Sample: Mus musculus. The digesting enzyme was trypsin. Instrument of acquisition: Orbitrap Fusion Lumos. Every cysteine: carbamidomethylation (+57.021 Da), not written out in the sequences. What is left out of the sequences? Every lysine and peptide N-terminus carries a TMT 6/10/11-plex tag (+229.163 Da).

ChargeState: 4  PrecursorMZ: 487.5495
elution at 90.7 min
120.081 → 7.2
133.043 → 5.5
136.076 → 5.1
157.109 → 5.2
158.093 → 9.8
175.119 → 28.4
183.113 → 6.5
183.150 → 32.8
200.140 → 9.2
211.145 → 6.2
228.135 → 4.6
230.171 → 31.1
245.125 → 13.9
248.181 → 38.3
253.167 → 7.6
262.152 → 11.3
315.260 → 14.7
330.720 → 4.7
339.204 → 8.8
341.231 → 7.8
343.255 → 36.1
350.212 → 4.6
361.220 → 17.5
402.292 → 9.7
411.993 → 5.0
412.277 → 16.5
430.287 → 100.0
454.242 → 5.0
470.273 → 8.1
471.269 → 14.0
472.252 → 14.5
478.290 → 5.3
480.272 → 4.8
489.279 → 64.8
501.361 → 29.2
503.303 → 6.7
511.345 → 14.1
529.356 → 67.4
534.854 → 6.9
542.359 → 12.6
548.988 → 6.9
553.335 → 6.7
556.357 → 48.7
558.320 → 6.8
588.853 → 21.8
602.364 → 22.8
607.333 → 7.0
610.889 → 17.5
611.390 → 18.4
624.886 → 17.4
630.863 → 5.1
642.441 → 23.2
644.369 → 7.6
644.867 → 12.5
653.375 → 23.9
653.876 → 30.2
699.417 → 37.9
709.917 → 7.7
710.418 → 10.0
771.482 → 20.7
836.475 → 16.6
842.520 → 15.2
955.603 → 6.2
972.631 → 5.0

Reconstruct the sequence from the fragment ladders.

A neutral mass of 1946.169 Da follows from the precursor at m/z 487.5495 with charge 4+.

y series (read from the C-terminus; start 19.018, water plus a proton):
y1 175.119: +156.101 = R
y2 262.152: +87.033 = S
y3 361.220: +99.068 = V
y4 489.279: +128.059 = Q
y5 602.364: +113.085 = L/I
y6 699.417: +97.053 = P
y7 836.475: +137.058 = H
What is left from the last y ion to MH+: 1110.70 = a stretch that the mass alone does not identify

b ladder from the N-terminus, baseline proton = 1.007:
b1 343.255: +342.248 = L/I with the terminal +229.16
b2 430.287: +87.032 = S
b3 529.356: +99.069 = V
b4 642.441: +113.085 = L/I
b5 771.482: +129.041 = E
b6 842.520: +71.038 = A
b7 955.603: +113.083 = L/I

Across the two ladders, b 955.603 to the complement of y 836.475: 156.11 = R

The peptide assignment is ISVLEALRHPIQVSR, for which the calculated mass is 1946.163 Da. The ladders do not distinguish L from I.

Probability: 99%
Matched peaks: 175.119 = y1, 262.152 = y2, 361.220 = y3, 489.279 = y4, 602.364 = y5, 699.417 = y6, 350.212 = y6^2+, 836.475 = y7, 553.335 = y9^2+, 588.853 = y10^2+, 653.375 = y11^2+, 709.917 = y12^2+, 343.255 = b1, 430.287 = b2, 529.356 = b3, 642.441 = b4, 771.482 = b5, 842.520 = b6, 955.603 = b7, 556.357 = b8^2+, 624.886 = b9^2+, 157.109 = y1-18, 158.093 = y1-17, 245.125 = y2-17, 471.269 = y4-18, 472.252 = y4-17, 644.369 = y11-18^2+, 644.867 = y11-17^2+, 412.277 = b2-18, 511.345 = b3-18, 315.260 = a1, 402.292 = a2, 501.361 = a3, 183.150 = internal PI-28, 200.140 = internal QV-28, 211.145 = internal PI, 228.135 = internal QV, 339.204 = internal PIQ, 341.231 = internal ALR, 470.273 = internal EALR, 478.290 = internal ALRH, 230.171 = tag ion, 653.876 = y11^2+ 13C, 710.418 = y12^2+ 13C